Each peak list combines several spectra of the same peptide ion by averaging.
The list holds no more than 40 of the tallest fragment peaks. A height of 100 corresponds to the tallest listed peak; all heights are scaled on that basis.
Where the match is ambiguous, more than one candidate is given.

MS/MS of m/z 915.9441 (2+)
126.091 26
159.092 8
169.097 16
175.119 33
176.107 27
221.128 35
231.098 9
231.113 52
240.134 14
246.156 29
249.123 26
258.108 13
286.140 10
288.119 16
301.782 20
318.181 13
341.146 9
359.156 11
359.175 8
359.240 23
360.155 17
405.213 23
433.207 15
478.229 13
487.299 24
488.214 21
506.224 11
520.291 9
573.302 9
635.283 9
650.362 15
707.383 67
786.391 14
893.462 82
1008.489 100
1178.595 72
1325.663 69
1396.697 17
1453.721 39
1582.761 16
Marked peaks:
y1 +R	175.119
y2 +A	246.156
y3 +L	359.240
y4 +Q	487.299
y5 +Y	650.362
y6 +G	707.383
y7 +W	893.462
y8 +D	1008.489
y9 +K(ac)	1178.595
y10 +F	1325.663
y11 +A	1396.697
y12 +G	1453.721
y13 +E	1582.761
b2 +FT	249.123
b5 +EGA	506.224
b2-H2O	231.113
b3-H2O	360.155
b5-H2O	488.214
b6-H2O	635.283
a2	221.128
a5	478.229
internal TE	231.098
internal EGA	258.108
internal K(ac)D	286.140
internal TEG	288.119
internal FK(ac)	318.181
internal TEGA	359.156
internal YQL	405.213
internal FK(ac)D	433.207
imm. K(ac)-NH3	126.091
imm. W	159.092
Peptide candidates:
1. FTEGAFK(ac)DWGYQLAR - 99%
PTMs: acetylation on K7
Matched intensity: 88%
Organism: Escherichia coli

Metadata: Derived from Escherichia coli. Note that fragmentation was by HCD.